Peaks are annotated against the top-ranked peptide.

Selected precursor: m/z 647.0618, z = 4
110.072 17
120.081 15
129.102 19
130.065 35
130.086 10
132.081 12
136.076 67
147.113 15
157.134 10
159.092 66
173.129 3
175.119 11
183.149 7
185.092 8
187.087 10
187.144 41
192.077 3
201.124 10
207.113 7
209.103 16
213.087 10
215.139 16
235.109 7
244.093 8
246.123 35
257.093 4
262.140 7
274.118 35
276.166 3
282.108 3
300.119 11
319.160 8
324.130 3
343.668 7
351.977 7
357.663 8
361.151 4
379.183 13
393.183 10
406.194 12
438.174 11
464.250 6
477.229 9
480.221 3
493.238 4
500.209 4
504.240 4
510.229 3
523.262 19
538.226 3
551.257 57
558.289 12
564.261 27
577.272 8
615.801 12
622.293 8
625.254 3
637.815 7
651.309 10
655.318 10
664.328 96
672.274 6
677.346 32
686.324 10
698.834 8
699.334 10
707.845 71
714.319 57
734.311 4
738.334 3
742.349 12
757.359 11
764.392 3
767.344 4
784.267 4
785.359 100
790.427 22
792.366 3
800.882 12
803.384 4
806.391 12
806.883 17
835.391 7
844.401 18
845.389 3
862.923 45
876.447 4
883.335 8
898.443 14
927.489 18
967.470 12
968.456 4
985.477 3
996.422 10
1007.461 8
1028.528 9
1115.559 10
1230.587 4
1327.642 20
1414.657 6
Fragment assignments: y1 +K = 147.11 | y2 +D = 262.14 | y3 +G = 319.16 | y4 +S = 406.19 | y5 +A = 477.23 | y6 +S = 564.26 | y7 +L = 677.35 | y8 +L = 790.43 | y9 +H = 927.49 | y9²⁺ = 464.25 | y10 +T = 1028.53 | y11 +S = 1115.56 | y11²⁺ = 558.29 | y12 +D = 1230.59 | y12²⁺ = 615.80 | y13 +P = 1327.64 | y13²⁺ = 664.33 | y14²⁺ +S = 707.85 | y15²⁺ +W = 800.88 | y16²⁺ +S = 844.40 | b2 +AH = 209.10 | b3 +D = 324.13 | b5 +GG = 438.17 | b6 +I = 551.26 | b7 +Y = 714.32 | b7²⁺ = 357.66 | b8 +A = 785.36 | b8²⁺ = 393.18 | b9 +I = 898.44 | b10 +S = 985.48 | b10²⁺ = 493.24 | y1-H2O = 129.10 | y1-NH3 = 130.09 | y6-NH3²⁺ = 274.12 | y13-H2O²⁺ = 655.32 | y14-H2O²⁺ = 698.83 | y14-NH3²⁺ = 699.33 | y15-NH3²⁺ = 792.37 | y16-H2O²⁺ = 835.39 | b8-H2O = 767.34 | b10-H2O = 967.47 | b11-H2O²⁺ = 577.27 | a6 = 523.26 | a7 = 686.32 | a8 = 757.36 | internal IS-CO = 173.13 | internal SP = 185.09 | internal IS = 201.12 | internal YA-CO = 207.11 | internal PD = 213.09 | internal YA = 235.11 | internal SPD-H2O = 282.11 | internal SPD = 300.12 | internal SWS = 361.15 | internal PDSTH = 538.23 | internal PDSTHL = 651.31 | Imm-H = 110.07 | Imm-Y = 136.08 | Imm-W = 159.09
Top hit: AHDGGIYAISWSPDSTHLLSASGDK
Confidence: secure, 99%
Formula: C113H169N31O39
Theoretical neutral mass: 2584.2194 Da
Error: -0.5 ppm
Explained intensity: 72%
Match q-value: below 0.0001
Protein: WD repeat-containing protein 1 (WDR1, O75083)
Species: Homo sapiens
Precursor neutral mass: 2584.218 Da

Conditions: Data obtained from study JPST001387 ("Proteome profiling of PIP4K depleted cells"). The sample comes from Homo sapiens. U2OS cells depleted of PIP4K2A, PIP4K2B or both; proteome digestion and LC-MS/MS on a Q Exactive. Experimental condition: strain: U2OS; material: cells. The peptides result from digestion with trypsin. MS used: Q Exactive.